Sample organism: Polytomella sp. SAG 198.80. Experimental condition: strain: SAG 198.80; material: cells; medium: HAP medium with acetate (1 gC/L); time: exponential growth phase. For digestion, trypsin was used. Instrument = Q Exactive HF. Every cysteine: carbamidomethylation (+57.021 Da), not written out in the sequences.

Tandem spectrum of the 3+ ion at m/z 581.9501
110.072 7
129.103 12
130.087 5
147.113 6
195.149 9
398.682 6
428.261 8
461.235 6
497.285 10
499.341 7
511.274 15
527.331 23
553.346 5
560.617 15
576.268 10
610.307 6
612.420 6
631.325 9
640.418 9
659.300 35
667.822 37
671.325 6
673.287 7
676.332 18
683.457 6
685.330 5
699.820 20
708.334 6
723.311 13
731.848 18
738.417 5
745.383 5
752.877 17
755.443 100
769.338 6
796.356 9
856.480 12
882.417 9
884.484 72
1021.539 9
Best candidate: RLSAVLDEHM(ox)DDQAK
ID confidence: 99%
Other contenders: none
Elemental formula: C71H118N22O27S | Calculated monoisotopic mass: 1742.8257 Da | Bond coverage: 10 of 14 | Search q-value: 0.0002 | Order not fixed by the main ion series: R1-A4, Q13-A14
Explained peaks: 147.113 -> y1, 461.235 -> y4, 576.268 -> y5, 428.261 -> b4, 527.331 -> b5, 640.418 -> b6, 755.443 -> b7, 884.484 -> b8, 1021.539 -> b9, 511.274 -> b9^2, 699.820 -> b12^2, 129.103 -> y1-18, 130.087 -> y1-17, 659.300 -> y6-64, 796.356 -> y7-64, 738.417 -> b7-17, 612.420 -> a6, 560.617 -> parent-64^3, 110.072 -> imm(H)